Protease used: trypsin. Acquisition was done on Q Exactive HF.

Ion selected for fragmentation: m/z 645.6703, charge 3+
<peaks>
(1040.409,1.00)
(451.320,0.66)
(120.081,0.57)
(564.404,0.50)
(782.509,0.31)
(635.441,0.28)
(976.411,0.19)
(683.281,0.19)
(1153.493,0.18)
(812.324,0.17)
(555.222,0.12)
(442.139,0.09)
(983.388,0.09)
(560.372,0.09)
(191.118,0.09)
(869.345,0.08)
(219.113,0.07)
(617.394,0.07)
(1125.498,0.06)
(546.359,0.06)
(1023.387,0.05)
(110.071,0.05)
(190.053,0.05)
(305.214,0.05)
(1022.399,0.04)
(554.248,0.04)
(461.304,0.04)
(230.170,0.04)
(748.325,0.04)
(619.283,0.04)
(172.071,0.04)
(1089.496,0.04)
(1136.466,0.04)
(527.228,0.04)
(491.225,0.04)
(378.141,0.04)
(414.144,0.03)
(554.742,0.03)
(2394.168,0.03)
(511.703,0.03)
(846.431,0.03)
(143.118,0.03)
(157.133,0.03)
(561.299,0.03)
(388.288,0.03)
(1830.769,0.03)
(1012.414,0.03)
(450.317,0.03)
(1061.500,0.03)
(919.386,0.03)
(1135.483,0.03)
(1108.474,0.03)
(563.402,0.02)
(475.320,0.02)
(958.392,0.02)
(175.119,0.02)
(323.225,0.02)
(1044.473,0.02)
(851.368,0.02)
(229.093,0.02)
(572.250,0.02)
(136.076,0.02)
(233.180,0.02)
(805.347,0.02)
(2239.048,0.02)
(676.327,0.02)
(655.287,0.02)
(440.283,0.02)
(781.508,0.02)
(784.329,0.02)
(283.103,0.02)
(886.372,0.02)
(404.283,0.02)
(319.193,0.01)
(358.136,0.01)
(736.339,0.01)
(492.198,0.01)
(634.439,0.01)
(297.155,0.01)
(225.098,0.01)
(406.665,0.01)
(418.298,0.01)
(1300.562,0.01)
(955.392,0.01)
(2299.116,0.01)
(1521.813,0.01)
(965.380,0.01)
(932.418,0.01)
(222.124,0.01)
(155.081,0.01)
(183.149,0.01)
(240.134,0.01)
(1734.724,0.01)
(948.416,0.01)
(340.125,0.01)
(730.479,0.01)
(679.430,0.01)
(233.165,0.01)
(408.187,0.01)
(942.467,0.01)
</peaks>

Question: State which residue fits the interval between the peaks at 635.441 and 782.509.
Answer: Here the gap is 147.068, a match for phenylalanine (F) with its residue mass of 147.068.

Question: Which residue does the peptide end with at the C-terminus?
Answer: Lysine, written K.

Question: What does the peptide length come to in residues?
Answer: Number of residues: 14.

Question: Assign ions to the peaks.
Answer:
mz,ion
451.320,y1 +K[TMTpro]
564.404,y2 +L
635.441,y3 +A
782.509,y4 +F
190.053,b1 +[Acetyl]-M[Oxidation]
442.139,b3 +DH
555.222,b4 +L
683.281,b5 +Q
812.324,b6 +E
406.665,b6(2+)
869.345,b7 +G
983.388,b8 +N
492.198,b8(2+)
1040.409,b9 +G
1153.493,b10 +I
1300.562,b11 +F
378.141,b3-64
491.225,b4-64
619.283,b5-64
748.325,b6-64
805.347,b7-64
919.386,b8-64
965.380,b8-18
976.411,b9-64
1022.399,b9-18
1023.387,b9-17
511.703,b9-18(2+)
1089.496,b10-64
1135.483,b10-18
1136.466,b10-17
414.144,a3
527.228,a4
655.287,a5
784.329,a6
955.392,a8
1012.414,a9
1125.498,a10
172.071,int(GN)
191.118,int(FA-28)
219.113,int(FA)
229.093,int(GNG)
358.136,int(EGNG)
110.071,H immonium
120.081,F immonium
305.214,whole tag

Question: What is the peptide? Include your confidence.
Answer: [Acetyl]-M[Oxidation]DHLQEGNGIFALK[TMTpro] (99%)

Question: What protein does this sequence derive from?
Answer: Serpin B6 (Serpinb6a, A0ABK0LM84), residues 65 to 78.